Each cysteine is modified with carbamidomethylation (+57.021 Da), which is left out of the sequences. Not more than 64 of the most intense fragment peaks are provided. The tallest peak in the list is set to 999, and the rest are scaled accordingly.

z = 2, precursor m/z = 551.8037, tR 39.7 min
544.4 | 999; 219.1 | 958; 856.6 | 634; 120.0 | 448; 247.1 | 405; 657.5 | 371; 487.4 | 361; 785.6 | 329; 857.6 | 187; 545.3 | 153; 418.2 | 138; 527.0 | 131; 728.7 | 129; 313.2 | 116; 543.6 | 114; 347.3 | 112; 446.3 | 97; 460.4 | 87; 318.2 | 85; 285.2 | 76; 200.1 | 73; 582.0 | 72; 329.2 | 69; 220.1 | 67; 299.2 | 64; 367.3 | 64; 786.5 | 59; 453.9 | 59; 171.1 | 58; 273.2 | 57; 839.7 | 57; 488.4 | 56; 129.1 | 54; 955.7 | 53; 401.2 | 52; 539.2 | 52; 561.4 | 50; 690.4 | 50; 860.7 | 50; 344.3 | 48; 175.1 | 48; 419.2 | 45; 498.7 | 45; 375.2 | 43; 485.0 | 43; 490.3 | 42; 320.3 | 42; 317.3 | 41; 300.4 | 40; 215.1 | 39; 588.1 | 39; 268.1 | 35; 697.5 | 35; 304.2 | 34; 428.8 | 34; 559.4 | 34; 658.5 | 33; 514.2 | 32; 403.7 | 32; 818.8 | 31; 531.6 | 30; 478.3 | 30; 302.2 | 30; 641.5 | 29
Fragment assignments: y1+ +R (175.1); y4+ +PTN (487.4); y5+ +G (544.4); y6+ +I (657.5); y7+ +A (728.7); y8+ +G (785.6); y9+ +A (856.6); y10+ +V (955.7); b2+ +FV (247.1); b3+ +A (318.2); b4+ +G (375.2); b5+ +A (446.3); b6+ +I (559.4); a2+ (219.1); a4+ (347.3); y4+ 13C (488.4); y5+ 13C (545.3); y6+ 13C (658.5); y9+ 13C (857.6)
Best hit: FVAGAIGPTNR, probability 99%
Chemical formula: C49H79N15O14
Precursor error: -0.2 ppm
Explained intensity: 64%
Neutral mass: 1101.593 Da
Residues the ladder does not order: P8-N10

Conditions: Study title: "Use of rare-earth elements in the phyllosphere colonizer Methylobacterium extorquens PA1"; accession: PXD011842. Source species: Methylorubrum extorquens PA1. Sample conditions: strain: PA1; material: bacterial cells. Digestion protease: trypsin. The peptide ions were fragmented by HCD; the mass spectrometer was Orbitrap Fusion. Fragment tolerance: 0.5 m/z.